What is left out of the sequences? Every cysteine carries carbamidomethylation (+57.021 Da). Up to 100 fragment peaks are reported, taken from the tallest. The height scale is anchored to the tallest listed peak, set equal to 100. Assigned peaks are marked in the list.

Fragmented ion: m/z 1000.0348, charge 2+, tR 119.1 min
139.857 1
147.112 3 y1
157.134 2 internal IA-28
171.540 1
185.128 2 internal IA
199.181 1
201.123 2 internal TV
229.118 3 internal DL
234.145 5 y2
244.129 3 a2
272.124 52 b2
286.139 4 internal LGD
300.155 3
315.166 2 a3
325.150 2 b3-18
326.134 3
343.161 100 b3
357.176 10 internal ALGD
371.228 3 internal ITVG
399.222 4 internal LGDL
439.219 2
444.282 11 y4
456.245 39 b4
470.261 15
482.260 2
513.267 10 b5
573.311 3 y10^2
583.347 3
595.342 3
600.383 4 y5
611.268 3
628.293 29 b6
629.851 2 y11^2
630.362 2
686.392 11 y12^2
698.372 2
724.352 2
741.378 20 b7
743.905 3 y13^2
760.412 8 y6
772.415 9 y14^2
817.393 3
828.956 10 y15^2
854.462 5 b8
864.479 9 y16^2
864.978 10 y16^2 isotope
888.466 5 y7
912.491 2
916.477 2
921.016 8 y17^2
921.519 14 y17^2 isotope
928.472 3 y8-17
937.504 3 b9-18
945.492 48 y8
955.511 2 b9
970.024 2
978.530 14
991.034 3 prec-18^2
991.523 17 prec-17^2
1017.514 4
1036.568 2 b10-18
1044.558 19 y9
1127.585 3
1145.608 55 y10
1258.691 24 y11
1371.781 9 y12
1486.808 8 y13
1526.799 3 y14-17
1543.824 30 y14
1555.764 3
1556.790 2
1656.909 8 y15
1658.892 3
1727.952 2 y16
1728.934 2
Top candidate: (carb)-DIALGDLITVGQCRPLSK [80%]

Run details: The sample was prepared from Nematostella vectensis. Protein digestion was performed with trypsin. Setup: Q Exactive, HCD.